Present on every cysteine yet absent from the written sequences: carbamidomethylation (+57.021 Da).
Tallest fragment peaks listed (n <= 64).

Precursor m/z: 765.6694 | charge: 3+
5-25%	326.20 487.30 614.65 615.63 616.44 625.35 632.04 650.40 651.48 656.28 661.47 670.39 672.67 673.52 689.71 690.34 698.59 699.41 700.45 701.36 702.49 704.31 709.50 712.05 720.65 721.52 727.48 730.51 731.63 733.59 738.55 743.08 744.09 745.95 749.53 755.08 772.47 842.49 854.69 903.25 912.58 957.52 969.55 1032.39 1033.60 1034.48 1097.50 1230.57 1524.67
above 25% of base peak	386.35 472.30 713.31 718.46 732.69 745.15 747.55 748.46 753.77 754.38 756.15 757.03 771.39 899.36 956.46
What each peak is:
m/z 386.35: y7^2
m/z 472.30: y4
m/z 656.28: y6-H2O
m/z 661.47: b13-H2O^2
m/z 670.39: b13^2
m/z 689.71: y21^3 or b14-H2O^2
m/z 718.46: b15-H2O^2
m/z 721.52: y16^2
m/z 727.48: b15^2
m/z 753.77: b16-H2O^2
m/z 771.39: y7
m/z 842.49: y8
m/z 854.69: y18^2 or b18^2
m/z 899.36: y9
m/z 912.58: b19^2
m/z 956.46: y10
m/z 957.52: y10 13C
m/z 969.55: y20^2
m/z 1097.50: b10
m/z 1524.67: b16
Proposed sequence: EVETEHEGGEGGQGGAPSDPEVK
Confidence: 0.90
Modified residues: none
Elemental formula: C93H143N27O41
Calculated monoisotopic mass: 2293.9935 Da
Backbone bonds with an ion: 8 of 22
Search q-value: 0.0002
Taxon: Magallana gigas
Measured neutral mass: 2293.986 Da
Residues the ladder does not order: E1-E3, T4-E7, G8-E10, G11-Q13, P17-D19, P20-K23

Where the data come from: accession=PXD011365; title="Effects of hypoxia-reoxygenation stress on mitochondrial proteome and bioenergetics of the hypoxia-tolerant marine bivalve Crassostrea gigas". The sample was taken from Magallana gigas. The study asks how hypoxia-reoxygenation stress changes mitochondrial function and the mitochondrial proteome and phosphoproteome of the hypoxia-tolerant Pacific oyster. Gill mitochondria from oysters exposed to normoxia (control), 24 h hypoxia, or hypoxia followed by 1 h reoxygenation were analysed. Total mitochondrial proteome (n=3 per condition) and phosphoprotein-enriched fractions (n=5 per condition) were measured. Sample details: material: gill mitochondria; extract: phosphoprotein-enriched mitochondrial proteins. Proteolytic enzyme: trypsin. Spectra were acquired by CID fragmentation. Fragment masses are of low resolution, good to about 0.5 m/z.